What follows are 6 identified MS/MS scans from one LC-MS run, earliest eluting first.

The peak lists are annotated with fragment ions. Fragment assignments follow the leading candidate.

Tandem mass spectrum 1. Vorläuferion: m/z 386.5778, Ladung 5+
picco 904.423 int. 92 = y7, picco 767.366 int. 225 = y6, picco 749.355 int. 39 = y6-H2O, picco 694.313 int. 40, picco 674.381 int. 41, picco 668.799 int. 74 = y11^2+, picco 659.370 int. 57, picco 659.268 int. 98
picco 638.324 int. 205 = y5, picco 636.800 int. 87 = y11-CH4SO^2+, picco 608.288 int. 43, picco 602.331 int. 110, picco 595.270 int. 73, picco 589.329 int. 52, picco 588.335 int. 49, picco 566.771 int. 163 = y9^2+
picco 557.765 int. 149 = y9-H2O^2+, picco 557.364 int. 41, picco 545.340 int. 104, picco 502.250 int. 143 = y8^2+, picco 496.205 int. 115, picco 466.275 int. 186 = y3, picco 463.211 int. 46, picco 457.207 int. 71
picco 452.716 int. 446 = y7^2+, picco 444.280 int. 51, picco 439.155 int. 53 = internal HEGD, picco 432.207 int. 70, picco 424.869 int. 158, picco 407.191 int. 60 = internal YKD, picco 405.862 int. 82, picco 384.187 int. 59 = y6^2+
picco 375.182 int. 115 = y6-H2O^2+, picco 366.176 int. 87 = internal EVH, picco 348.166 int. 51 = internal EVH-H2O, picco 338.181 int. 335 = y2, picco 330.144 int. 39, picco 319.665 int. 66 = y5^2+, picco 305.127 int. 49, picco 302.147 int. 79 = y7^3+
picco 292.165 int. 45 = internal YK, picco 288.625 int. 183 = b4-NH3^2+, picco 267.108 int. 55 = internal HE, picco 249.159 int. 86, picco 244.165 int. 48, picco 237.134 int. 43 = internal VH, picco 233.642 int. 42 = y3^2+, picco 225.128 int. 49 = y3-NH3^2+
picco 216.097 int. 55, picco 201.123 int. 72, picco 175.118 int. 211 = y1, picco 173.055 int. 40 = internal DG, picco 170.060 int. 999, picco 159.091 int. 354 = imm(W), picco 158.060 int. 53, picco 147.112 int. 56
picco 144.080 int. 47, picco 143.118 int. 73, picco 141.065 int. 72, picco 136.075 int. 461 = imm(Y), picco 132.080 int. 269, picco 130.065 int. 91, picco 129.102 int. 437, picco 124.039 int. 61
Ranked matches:
1. WYKDGM[Oxidation]EVHEGDKYR (prob. 0.99)
Molecular formula: C85H121N23O27S
Mass error: +0.2 ppm
Matched intensity: 52%
Backbone bonds with an ion: 9 of 14
Precursor neutral mass: 1927.853 Da
Order taken from the database: W1-D4, G5-M6, G11-D12

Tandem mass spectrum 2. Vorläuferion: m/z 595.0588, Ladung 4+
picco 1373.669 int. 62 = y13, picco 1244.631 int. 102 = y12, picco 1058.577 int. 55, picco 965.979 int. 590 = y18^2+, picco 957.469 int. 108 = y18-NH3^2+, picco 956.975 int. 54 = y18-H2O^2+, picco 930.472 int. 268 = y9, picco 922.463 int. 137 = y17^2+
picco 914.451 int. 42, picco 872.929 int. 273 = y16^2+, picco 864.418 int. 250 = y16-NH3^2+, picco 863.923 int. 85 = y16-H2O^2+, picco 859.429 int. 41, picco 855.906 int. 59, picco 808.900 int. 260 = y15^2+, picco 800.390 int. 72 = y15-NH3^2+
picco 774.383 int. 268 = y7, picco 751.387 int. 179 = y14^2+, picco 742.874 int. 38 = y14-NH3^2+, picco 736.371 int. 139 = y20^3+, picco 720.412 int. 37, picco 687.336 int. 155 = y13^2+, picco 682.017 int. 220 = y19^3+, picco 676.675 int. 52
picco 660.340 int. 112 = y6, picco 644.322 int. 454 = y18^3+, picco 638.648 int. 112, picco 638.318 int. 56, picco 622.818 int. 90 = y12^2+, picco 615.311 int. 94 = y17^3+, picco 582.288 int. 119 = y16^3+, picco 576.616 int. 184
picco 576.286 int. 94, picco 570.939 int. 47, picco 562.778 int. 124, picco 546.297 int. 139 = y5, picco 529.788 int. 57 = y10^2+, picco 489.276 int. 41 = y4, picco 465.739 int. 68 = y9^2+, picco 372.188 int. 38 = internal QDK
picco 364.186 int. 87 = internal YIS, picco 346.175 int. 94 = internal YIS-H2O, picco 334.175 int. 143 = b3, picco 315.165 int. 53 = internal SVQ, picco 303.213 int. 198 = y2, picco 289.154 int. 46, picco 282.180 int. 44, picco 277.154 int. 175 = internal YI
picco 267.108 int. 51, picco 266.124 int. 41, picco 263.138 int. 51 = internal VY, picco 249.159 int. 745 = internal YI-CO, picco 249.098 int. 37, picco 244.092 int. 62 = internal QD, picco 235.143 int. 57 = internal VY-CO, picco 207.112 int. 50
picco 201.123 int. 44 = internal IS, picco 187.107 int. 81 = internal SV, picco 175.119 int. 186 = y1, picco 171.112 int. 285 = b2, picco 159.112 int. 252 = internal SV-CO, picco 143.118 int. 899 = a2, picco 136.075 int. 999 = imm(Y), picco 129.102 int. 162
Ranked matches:
1. AVYISVQDKEGEKGVNNGGEKR (prob. 0.99)
Molecular formula: C100H165N31O36
Mass error: +1.2 ppm
Matched intensity: 87%
Backbone bonds with an ion: 17 of 21
Precursor neutral mass: 2376.206 Da
Order taken from the database: A1-V2, G11-E12, G14-V15, G19-E20

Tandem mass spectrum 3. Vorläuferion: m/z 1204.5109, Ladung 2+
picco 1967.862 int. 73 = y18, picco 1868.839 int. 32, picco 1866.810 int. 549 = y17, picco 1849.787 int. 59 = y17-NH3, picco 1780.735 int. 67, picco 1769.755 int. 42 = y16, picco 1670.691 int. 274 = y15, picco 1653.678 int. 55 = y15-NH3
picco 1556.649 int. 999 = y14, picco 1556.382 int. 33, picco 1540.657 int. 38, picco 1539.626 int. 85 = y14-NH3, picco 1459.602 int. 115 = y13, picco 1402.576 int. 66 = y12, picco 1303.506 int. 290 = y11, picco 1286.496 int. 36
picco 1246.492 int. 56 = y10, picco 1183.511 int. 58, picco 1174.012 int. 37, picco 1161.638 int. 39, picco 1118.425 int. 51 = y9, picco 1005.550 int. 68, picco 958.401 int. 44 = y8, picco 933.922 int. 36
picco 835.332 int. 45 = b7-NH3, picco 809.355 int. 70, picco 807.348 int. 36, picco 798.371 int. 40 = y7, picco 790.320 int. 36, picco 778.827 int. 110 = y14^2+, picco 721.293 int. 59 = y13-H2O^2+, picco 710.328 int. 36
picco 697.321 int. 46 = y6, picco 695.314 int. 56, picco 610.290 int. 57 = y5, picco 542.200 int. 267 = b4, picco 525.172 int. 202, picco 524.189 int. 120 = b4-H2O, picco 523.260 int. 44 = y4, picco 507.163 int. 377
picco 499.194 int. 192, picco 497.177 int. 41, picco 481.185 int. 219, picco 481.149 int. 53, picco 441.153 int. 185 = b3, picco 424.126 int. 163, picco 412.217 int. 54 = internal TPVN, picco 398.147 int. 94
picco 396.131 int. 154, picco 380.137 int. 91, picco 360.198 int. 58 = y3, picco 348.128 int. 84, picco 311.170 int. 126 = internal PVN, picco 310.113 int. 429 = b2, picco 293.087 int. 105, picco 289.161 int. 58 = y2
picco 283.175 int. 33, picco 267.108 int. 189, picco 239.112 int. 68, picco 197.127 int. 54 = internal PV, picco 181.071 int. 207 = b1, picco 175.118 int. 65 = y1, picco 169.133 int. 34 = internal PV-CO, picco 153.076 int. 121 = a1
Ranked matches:
1. [Carbamyl]-HEMTPVNPGVGQC[Carbamidomethyl]C[Carbamidomethyl]TSSYANR (prob. 0.99)
Molecular formula: C96H150N32O35S3
Mass error: -1.3 ppm
Matched intensity: 64%
Backbone bonds with an ion: 20 of 20
Precursor neutral mass: 2407.007 Da
Order taken from the database: none

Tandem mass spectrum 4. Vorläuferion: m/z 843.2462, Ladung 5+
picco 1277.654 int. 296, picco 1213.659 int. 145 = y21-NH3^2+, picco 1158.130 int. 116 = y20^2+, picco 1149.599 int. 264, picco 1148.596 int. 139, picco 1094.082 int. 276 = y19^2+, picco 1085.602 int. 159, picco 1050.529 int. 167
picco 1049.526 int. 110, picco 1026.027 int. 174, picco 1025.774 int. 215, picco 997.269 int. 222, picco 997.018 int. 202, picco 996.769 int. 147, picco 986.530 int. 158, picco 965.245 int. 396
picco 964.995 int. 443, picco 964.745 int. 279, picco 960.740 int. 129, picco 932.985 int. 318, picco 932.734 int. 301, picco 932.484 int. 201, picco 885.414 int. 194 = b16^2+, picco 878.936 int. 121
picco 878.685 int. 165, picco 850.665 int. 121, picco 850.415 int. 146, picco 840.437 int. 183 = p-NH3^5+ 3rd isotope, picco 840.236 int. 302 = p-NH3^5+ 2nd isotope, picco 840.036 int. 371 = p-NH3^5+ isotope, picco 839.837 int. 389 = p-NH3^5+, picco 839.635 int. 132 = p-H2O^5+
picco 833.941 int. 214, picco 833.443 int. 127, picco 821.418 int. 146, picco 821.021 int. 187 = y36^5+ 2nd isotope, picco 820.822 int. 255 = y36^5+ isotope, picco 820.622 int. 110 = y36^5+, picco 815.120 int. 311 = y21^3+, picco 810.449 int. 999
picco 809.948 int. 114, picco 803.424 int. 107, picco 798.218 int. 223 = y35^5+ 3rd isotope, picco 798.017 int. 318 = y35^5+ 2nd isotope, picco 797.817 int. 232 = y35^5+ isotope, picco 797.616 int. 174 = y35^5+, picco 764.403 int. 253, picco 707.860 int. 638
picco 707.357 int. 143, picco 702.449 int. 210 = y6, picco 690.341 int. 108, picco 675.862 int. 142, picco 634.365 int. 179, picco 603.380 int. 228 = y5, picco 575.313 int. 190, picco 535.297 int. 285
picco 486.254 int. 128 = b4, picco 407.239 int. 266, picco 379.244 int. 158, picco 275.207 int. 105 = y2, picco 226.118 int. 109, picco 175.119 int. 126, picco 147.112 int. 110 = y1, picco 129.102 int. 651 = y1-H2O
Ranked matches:
1. LDKENALDRAEQAEADKKAAEDRSKQLEDELVSLQKK (prob. 0.90)
Molecular formula: C176H299N53O66
Mass error: +6.6 ppm
Matched intensity: 37%
Backbone bonds with an ion: 10 of 36
Precursor neutral mass: 4211.195 Da
Order taken from the database: K3-E4, N5-D16, A19-L31, S33-Q35

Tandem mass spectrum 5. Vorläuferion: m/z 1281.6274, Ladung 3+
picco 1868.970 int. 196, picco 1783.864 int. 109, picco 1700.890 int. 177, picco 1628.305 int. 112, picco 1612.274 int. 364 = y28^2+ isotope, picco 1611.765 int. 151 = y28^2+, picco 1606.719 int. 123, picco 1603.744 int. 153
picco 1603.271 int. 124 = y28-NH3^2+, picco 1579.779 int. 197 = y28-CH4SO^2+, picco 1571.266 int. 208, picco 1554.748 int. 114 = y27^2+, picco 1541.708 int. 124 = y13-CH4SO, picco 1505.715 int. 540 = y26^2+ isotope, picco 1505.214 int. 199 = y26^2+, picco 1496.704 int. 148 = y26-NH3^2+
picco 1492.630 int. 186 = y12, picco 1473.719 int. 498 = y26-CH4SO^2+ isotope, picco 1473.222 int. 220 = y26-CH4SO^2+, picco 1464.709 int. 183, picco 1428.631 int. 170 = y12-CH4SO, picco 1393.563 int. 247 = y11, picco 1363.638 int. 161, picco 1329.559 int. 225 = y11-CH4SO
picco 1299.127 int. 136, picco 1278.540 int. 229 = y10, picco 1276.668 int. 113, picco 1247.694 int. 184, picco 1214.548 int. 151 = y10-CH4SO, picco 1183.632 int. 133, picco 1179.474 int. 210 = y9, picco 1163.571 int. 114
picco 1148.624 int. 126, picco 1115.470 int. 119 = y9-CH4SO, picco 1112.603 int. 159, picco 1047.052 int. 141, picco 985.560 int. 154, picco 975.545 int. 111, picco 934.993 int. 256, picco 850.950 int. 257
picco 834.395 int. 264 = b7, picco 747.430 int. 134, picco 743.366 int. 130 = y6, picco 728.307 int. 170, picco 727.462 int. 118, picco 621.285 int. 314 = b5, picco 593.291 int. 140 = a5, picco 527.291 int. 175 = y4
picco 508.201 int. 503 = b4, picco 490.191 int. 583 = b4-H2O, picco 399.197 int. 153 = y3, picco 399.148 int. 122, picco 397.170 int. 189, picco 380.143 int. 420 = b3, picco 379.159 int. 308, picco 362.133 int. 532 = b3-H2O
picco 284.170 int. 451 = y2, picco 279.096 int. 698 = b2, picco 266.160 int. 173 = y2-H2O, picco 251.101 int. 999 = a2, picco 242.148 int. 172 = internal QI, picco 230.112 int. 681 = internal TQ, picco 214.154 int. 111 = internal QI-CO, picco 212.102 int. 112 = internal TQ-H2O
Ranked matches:
1. DYTQINVGNLELSANHNILQIVDVC[Carbamidomethyl]M[Oxidation]ESEKDHK (prob. 0.90)
Molecular formula: C162H260N46O58S2
Mass error: +9.2 ppm
Matched intensity: 71%
Backbone bonds with an ion: 14 of 32
Precursor neutral mass: 3841.860 Da
Order taken from the database: D1-Y2, G8-I21, C25-E27, S28-E29, H32-K33

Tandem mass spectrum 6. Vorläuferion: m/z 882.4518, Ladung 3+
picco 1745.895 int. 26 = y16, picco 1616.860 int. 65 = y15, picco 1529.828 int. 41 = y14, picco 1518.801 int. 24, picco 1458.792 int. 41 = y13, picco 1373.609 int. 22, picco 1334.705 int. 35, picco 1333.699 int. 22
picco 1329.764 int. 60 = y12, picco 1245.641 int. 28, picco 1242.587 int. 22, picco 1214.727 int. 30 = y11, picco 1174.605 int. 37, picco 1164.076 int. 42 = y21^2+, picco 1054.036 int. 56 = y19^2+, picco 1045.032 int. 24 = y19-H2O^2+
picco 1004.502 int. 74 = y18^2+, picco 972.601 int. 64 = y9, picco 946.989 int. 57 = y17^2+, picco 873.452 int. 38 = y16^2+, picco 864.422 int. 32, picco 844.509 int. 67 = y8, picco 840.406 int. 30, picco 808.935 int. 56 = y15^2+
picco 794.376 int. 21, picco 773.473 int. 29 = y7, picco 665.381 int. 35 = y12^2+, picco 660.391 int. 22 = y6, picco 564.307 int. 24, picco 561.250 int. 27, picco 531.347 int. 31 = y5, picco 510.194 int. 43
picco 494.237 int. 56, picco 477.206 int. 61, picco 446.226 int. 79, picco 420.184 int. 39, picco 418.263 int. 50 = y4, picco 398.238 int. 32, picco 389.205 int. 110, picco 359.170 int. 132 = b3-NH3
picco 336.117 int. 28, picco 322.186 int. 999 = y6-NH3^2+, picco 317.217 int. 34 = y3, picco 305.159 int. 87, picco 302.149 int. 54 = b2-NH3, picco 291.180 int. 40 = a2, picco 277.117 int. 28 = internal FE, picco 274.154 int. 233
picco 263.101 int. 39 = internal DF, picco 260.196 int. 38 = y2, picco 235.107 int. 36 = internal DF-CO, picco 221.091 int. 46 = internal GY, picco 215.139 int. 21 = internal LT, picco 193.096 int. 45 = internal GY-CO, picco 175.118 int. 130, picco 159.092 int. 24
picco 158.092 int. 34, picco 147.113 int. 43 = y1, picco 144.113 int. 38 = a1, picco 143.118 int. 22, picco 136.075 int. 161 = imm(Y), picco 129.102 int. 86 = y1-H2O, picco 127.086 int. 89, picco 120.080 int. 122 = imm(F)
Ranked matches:
1. [Carbamyl]-KFGYVDFESAEDLEKALELTGLK (prob. 0.98)
Molecular formula: C120H185N27O40
Mass error: +2.4 ppm
Matched intensity: 67%
Backbone bonds with an ion: 19 of 22
Precursor neutral mass: 2644.334 Da
Order taken from the database: K1-F2, G3-Y4, L13-E14

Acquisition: Sampled organism(s): Homo sapiens. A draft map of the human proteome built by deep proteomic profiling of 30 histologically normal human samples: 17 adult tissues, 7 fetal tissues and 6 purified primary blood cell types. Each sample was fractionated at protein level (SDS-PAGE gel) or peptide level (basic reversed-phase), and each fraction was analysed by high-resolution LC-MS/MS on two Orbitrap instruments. Digested with trypsin. Frag. method: HCD.